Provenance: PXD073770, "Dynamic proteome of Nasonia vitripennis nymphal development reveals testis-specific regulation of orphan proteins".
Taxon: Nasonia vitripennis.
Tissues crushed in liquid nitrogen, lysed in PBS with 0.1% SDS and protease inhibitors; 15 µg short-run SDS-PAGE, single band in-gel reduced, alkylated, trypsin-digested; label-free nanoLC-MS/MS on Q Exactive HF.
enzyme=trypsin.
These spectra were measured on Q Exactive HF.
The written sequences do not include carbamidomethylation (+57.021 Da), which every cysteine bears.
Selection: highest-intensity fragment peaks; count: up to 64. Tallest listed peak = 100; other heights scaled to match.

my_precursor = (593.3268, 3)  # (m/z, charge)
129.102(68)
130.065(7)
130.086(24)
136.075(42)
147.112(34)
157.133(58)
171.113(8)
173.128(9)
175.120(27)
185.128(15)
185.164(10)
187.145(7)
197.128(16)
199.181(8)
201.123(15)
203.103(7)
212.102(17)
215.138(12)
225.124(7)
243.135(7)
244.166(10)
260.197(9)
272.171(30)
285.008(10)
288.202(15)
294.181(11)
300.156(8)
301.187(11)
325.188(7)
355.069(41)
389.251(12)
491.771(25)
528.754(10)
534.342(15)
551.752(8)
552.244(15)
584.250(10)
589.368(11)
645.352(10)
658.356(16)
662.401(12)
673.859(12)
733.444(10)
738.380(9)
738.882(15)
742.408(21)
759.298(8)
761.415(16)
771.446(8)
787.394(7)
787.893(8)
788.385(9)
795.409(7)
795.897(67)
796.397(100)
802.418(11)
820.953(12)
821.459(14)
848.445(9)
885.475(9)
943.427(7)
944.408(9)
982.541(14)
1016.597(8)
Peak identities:
* 147.112 = y1+
* 260.197 = y2+
* 187.145 = y3++
* 1016.597 = y10+
* 820.953 = y15++
* 129.102 = y1-H2O+
* 130.086 = y1-NH3+
* 821.459 = y15++ 13C
Peptide matches:
1. HPDFHKDAALVSSLLK	0.90
Mods: none
Chemical formula: C81H128N22O23
Precursor error: +3.5 ppm
Matched intensity: 16%
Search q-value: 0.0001
Measured neutral mass: 1776.959 Da